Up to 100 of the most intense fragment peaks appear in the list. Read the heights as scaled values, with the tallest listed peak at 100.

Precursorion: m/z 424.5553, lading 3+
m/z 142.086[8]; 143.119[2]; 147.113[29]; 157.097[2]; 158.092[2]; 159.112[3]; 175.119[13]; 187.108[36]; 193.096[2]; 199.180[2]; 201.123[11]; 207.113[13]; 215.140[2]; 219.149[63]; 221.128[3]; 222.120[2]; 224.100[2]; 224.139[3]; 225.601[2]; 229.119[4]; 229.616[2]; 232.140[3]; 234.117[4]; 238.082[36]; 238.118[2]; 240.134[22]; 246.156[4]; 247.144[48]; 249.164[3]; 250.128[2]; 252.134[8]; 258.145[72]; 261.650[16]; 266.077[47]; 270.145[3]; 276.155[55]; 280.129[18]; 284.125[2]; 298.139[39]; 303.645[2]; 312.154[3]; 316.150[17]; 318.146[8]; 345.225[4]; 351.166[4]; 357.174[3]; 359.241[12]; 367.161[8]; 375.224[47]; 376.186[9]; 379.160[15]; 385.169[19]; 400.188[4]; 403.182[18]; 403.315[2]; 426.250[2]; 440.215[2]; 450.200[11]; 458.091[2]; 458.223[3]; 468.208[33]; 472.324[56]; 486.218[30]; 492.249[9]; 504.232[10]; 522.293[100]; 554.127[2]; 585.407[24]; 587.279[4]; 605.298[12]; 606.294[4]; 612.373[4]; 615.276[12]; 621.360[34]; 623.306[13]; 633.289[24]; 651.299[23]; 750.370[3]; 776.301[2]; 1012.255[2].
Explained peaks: 147.113 [y1] | 276.155 [y2] | 375.224 [y3] | 522.293 [y4] | 261.650 [y4^2] | 621.360 [y5] | 316.150 [b2] | 403.182 [b3] | 504.232 [b4] | 651.299 [b5] | 750.370 [b6] | 258.145 [y2-H2O] | 298.139 [b2-H2O] | 385.169 [b3-H2O] | 486.218 [b4-H2O] | 633.289 [b5-H2O] | 440.215 [b7-H2O^2] | 623.306 [a5] | 201.123 [internal VE-CO] | 219.149 [internal FV-CO] | 229.119 [internal VE] | 247.144 [internal FV] | 376.186 [internal FVE]
Proposed sequence: EK[Carboxymethyl]STFVFVEK (0.75)
Measured neutral mass: 1270.644 Da

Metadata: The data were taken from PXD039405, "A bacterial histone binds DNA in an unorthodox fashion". Sample details: organism: Bdellovibrio bacteriovorus; material: cells; extract: whole cell extract; method: Q Exactive, HCD, 120 min gradient. Proteins were digested with trypsin. MS/MS fragmentation: HCD.